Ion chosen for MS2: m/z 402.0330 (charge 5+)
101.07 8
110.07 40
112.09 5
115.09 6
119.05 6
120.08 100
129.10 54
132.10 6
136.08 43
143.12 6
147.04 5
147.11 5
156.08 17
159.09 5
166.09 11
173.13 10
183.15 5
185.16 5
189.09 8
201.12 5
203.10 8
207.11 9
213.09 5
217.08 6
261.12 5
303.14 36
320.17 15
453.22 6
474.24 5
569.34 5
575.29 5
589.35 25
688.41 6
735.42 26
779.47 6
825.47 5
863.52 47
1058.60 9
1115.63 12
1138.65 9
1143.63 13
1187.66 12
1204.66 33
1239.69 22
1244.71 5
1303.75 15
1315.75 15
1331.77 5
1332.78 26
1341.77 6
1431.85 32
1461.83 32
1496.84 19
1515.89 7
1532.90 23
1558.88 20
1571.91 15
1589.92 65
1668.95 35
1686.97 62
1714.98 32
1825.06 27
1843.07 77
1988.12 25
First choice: YRPGTVALREIRRYQK - almost certain
Calculated monoisotopic mass: 2005.1334 Da | Explained intensity: 53% | Precursor neutral mass: 2005.129 Da | Residues whose order the peaks leave open: A7-E10, I11-Q15
Labelled peaks: y15 = 1843.07, y13 = 1589.92, y14 = 1686.97, y1-H2O = 129.10, y6 = 863.52, immonium Y = 136.08, b2-NH3 = 303.14, y14-H2O = 1668.95, y11 = 1431.85, y15-H2O = 1825.06, y10 = 1332.78, y12 = 1532.90, y10-NH3 = 1315.75, y13-H2O = 1571.91, b2 = 320.17, b10 = 1143.63, a10 = 1115.63, TV-CO internal = 173.13, immonium Q = 101.07, TV internal = 201.12, y1 = 147.11, b4 = 474.24, b5 = 575.29, y9-NH3 = 1244.71, immonium R-NH3 = 112.09

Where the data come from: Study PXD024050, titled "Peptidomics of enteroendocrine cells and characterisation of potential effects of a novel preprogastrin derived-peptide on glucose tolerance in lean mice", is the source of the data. The biological source of the sample is Mus musculus. No protease was added before measurement. Source instrument: Q Exactive.